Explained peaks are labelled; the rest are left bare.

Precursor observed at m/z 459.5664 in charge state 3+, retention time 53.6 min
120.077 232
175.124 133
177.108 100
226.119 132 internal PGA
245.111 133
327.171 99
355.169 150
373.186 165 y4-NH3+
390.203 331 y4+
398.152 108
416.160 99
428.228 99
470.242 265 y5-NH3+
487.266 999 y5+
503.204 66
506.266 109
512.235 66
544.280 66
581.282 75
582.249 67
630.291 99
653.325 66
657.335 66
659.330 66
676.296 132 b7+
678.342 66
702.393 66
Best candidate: LGDGGFELTPGASR (tentative, 60%)
Observed mass: 1375.677 Da

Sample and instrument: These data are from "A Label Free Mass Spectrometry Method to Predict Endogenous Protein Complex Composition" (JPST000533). This one is from Arabidopsis thaliana. The protein sample was treated with trypsin for digestion.